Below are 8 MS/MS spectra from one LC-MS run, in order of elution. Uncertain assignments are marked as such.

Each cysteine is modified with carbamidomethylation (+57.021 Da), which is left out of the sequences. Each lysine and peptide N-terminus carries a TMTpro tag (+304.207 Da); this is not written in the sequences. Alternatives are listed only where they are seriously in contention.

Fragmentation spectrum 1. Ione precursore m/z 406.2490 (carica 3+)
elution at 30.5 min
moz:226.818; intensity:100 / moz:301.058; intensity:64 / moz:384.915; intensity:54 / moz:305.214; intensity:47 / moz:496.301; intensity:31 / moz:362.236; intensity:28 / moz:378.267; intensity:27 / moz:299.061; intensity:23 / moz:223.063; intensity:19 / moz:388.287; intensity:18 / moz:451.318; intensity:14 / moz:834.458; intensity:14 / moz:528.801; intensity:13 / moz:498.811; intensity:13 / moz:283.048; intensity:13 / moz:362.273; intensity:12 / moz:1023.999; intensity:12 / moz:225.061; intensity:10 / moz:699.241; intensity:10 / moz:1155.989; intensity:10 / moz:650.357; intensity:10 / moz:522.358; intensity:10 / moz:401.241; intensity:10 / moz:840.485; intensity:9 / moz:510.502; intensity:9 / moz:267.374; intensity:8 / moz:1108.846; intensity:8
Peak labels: no assignments
ID: no peptide assigned
Precursor neutral mass: 1215.725 Da

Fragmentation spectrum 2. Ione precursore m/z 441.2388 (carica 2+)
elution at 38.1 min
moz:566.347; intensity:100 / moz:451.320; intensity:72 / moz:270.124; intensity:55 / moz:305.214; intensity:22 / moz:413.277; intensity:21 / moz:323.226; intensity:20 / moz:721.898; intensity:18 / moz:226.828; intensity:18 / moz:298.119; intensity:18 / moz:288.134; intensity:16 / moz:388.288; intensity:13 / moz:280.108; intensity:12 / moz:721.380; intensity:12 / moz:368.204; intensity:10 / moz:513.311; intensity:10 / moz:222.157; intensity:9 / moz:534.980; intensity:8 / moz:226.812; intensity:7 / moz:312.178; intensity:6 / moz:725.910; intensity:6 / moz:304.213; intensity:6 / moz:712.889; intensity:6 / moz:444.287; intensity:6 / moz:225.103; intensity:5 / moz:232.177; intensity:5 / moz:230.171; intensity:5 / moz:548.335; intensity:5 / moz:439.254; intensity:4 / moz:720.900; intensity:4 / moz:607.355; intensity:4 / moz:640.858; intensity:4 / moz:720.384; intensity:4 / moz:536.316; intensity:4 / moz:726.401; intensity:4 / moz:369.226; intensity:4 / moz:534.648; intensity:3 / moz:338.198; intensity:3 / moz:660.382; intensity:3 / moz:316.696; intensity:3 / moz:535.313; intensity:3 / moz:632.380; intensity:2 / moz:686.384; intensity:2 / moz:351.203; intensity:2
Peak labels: no assignments
ID: unidentified
Precursor neutral mass: 880.463 Da

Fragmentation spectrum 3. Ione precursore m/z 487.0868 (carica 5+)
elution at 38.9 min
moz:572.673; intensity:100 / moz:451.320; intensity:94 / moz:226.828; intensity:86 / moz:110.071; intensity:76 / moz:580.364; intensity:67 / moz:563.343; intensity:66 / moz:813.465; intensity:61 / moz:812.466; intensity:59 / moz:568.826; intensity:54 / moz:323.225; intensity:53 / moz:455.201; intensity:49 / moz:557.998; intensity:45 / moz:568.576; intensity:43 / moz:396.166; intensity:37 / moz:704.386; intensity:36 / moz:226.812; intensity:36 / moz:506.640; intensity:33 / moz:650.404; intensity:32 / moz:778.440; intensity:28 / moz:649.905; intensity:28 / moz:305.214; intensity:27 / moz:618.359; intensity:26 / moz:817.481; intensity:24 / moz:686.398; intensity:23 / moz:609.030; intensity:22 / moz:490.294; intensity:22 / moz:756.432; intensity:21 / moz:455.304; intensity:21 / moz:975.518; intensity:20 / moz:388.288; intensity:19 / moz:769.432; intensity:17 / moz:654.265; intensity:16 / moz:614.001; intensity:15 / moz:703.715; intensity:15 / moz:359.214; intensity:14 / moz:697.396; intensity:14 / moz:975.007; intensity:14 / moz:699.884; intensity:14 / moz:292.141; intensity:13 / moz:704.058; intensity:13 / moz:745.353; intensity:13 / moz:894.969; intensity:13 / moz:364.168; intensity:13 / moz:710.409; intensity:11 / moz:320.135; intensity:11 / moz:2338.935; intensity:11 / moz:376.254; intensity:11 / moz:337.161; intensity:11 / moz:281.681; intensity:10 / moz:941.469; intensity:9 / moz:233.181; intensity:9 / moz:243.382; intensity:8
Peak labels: no assignments
ID: unknown
Precursor neutral mass: 2430.398 Da

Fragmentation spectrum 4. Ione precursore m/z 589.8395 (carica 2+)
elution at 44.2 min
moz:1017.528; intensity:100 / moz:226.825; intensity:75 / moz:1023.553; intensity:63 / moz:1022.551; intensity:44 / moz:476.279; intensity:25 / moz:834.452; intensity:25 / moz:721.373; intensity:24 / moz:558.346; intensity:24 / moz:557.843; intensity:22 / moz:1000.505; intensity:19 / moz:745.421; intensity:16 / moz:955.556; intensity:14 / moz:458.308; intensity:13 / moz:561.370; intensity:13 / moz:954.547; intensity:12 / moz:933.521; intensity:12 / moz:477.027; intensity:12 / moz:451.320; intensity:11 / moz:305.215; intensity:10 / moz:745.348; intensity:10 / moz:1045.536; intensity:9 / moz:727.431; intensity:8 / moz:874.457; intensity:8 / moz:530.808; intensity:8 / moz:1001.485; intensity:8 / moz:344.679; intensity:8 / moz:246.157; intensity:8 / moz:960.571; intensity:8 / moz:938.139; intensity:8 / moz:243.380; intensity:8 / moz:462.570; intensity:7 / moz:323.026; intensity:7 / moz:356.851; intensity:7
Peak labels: 246.157 (y2) | 305.215 (cleaved tag) | 458.308 (y4) | 721.373 (b4) | 745.421 (y7) | 834.452 (b5) | 933.521 (b6)
ID: EASELVAR, low, 60%
Precursor neutral mass: 1177.664 Da

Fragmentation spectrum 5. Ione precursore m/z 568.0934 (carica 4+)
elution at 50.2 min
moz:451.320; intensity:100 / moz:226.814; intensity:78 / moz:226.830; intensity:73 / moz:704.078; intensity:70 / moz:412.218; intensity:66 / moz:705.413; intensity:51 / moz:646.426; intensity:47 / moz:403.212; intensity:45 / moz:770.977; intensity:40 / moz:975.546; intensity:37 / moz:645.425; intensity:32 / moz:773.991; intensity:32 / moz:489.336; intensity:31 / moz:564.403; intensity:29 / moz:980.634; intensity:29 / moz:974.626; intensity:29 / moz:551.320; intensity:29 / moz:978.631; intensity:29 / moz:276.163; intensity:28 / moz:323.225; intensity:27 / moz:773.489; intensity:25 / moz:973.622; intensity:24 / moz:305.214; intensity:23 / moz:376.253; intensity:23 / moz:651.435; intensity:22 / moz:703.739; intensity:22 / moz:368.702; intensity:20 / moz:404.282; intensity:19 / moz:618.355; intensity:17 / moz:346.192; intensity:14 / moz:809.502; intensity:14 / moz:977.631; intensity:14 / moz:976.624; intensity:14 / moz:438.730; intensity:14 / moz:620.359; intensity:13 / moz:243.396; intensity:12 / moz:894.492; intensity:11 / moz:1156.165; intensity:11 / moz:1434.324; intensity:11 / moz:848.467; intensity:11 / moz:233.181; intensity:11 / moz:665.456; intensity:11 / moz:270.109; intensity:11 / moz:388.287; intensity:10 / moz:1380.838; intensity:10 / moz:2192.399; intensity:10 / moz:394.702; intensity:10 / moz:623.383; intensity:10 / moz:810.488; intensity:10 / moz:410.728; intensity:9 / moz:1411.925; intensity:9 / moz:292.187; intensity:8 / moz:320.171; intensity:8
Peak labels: no assignments
ID: unassigned
Precursor neutral mass: 2268.344 Da

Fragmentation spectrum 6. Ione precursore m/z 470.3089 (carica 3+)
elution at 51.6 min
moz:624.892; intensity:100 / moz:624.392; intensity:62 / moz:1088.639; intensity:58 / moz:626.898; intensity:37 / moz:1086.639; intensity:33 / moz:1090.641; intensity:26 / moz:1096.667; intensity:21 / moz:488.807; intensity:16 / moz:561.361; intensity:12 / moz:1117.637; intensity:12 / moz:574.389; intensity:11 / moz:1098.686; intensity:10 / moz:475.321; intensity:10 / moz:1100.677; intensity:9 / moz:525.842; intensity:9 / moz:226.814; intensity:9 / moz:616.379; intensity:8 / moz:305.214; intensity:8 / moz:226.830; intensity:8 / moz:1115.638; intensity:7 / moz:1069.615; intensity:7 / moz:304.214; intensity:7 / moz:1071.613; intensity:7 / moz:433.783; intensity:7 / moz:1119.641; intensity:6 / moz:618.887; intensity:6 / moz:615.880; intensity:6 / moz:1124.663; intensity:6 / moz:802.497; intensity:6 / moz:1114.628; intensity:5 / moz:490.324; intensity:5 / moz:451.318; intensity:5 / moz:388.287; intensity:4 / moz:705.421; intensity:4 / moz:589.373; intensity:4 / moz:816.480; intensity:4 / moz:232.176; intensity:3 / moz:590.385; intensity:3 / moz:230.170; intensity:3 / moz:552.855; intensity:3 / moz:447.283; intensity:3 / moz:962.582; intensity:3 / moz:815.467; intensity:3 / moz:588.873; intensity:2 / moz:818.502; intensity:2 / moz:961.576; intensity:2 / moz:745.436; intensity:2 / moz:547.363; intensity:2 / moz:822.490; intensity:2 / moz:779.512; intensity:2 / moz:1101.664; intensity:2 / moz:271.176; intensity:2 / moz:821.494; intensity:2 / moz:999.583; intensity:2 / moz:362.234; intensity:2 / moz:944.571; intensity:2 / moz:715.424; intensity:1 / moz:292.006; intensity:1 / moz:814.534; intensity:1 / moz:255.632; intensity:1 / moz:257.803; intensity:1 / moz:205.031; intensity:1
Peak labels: 304.214 (y2²⁺) | 305.214 (cleaved tag) | 362.234 (b1) | 451.318 (y1) | 475.321 (b2) | 574.389 (b3) | 590.385 (y2-NH3) | 705.421 (y3-NH3) | 802.497 (b5) | 818.502 (y4-NH3)
ID: GLVIDRK, low, 55%
Precursor neutral mass: 1407.905 Da

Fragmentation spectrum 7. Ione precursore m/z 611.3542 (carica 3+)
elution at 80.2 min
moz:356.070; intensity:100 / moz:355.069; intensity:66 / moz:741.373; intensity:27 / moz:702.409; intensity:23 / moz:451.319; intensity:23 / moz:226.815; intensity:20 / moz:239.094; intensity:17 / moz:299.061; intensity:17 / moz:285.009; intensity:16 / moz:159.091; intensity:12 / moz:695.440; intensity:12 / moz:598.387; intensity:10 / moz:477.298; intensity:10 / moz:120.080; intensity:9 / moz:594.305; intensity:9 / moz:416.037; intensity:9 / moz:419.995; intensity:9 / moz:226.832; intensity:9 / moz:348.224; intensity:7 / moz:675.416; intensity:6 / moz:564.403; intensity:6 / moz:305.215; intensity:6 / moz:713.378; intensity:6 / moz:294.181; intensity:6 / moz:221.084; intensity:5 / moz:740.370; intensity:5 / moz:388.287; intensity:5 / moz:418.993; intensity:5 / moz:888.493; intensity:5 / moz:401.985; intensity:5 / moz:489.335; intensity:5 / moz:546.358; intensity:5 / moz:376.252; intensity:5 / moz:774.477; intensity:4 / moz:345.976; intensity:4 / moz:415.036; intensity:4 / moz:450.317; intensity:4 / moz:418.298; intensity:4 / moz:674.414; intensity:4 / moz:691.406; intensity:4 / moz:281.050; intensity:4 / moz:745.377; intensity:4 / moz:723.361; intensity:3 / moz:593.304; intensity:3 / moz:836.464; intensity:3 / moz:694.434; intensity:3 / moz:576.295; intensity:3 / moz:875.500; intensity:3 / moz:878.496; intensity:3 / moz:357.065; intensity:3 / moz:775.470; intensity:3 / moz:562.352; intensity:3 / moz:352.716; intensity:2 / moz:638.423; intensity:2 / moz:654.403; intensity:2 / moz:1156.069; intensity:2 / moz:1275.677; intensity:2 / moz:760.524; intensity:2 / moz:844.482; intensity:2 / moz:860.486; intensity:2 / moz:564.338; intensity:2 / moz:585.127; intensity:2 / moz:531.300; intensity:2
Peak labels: no assignments
ID: no peptide assigned
Precursor neutral mass: 1831.041 Da

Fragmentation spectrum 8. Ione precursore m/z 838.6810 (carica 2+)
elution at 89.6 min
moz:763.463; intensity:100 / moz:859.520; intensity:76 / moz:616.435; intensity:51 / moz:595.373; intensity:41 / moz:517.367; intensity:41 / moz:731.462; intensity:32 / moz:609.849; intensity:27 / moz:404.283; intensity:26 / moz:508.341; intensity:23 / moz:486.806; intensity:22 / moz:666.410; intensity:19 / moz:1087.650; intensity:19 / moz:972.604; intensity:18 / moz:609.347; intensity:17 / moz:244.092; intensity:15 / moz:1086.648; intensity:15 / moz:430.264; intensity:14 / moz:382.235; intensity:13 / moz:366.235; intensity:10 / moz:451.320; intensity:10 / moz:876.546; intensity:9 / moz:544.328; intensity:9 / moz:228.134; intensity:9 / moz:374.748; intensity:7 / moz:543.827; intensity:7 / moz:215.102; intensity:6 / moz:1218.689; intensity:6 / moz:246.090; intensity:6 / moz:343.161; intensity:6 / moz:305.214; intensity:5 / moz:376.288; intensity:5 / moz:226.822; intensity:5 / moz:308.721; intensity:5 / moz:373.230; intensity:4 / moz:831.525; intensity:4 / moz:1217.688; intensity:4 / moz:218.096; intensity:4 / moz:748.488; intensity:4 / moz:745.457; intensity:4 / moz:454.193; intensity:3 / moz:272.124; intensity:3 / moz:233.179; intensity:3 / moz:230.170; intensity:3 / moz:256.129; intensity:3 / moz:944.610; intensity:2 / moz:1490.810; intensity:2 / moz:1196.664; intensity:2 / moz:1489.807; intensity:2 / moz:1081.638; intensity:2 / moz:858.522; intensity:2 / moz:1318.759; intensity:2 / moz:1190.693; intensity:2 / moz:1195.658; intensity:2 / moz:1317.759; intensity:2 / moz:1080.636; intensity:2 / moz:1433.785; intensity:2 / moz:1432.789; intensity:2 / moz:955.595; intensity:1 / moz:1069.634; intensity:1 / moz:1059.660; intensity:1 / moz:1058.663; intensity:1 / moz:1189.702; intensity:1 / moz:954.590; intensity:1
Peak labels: no assignments
ID: not identified
Precursor neutral mass: 1675.347 Da
Several fragments fit a peptide of similar m/z: VIVDQINMVDGFLPASGK, 3+, precursor 837.81. Ions: 451.320 (y1) | 508.341 (y2) | 517.367 (b2) | 595.373 (y3) | 616.435 (b3) | 666.410 (y4) | 731.462 (b4) | 763.463 (y5) | 859.520 (b5) | 876.546 (y6) | 972.604 (b6) | 1080.636 (y8) | 1086.648 (b7) | 1195.658 (y9) | 1217.688 (b8)

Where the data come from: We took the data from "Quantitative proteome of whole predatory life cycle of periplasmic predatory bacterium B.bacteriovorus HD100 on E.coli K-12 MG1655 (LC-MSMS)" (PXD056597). Sample organism: Bdellovibrio bacteriovorus HD100. Recorded for this sample: strain: HD100 and K-12 MG1655; material: cell pellet; genotype: wild type; medium: Ca/HEPES buffer. Digestion was done with trypsin. Mass spectrometer: Orbitrap Fusion Lumos.